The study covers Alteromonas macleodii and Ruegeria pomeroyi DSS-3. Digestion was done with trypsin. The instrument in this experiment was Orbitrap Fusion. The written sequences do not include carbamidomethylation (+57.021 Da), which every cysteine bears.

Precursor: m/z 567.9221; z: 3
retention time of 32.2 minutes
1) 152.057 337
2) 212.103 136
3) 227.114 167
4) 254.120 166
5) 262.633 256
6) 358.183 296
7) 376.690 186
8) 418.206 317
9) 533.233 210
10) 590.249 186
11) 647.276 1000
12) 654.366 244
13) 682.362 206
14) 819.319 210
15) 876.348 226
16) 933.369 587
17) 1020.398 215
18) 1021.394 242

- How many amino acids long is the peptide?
  The peptide is 17 residues long.

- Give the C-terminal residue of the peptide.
  That is arginine (R).

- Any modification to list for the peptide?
  No, there is none to report.

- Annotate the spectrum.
  418.21 -> y3 +ENR, 533.23 -> y4 +D, 590.25 -> y5 +G, 647.28 -> y6 +G, 819.32 -> y8 +GD, 876.35 -> y9 +G, 933.37 -> y10 +G, 1020.40 -> y11 +S, 358.18 -> b3 +SRN, 682.36 -> b6 +PNL, 227.11 -> b2-NH3, 376.69 -> b7-NH3++, 654.37 -> a6, 212.10 -> internal-NP, 1021.39 -> y11 13C

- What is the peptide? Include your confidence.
    SRNPNLSGGGDGGDENR	secure, 99%

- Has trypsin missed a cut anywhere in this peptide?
  1; cleavage was missed after R2.

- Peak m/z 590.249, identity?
  Ion: y5. m/z: 590.249. Corresponds to the last 5 residues (GDENR), charge 1+.

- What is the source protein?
  Ubiquinol-cytochrome c reductase iron-sulfur subunit (petA, Q5LX56, Ruegeria pomeroyi), residues 98 to 114.